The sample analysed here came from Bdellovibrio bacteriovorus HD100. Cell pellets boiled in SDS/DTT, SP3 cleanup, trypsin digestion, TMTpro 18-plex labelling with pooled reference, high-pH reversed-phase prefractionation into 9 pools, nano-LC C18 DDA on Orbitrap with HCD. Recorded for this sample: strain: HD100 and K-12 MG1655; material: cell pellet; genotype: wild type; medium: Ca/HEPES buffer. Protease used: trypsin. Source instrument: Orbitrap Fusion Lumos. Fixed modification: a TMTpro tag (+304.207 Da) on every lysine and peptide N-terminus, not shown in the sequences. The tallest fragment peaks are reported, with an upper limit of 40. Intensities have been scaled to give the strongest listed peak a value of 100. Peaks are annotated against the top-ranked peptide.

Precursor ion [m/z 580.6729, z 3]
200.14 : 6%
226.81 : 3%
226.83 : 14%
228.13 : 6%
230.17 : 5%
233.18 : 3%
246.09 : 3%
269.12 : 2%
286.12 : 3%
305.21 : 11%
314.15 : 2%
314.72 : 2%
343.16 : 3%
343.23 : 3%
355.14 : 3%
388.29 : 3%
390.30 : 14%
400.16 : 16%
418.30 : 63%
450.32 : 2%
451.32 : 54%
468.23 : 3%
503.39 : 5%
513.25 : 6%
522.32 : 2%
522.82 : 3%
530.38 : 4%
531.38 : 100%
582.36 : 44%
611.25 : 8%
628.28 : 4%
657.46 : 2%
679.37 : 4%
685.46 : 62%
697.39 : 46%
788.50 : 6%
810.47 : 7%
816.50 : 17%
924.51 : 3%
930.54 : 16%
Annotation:
451.32 y1 +K
582.36 y2 +M
697.39 y3 +D
810.47 y4 +L
924.51 y5 +N
418.30 b1 +I
531.38 b2 +L
685.46 b4 +PG
816.50 b5 +M
930.54 b6 +N
679.37 y3-18
390.30 a1
503.39 a2
657.46 a4
788.50 a5
200.14 int. NL-28
228.13 int. NL
246.09 int. MN
286.12 int. PGM
343.16 int. NLD
400.16 int. PGMN
513.25 int. PGMNL
628.28 int. PGMNLD
305.21 tag ion
Potential peptides:
- ILPGMNLDMK (firm)
Mods: only the fixed ones | Monoisotopic mass: 1738.9971 Da | Intensity explained: 89% | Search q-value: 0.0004 | Species: Bdellovibrio bacteriovorus | Order not fixed by the main ion series: P3-G4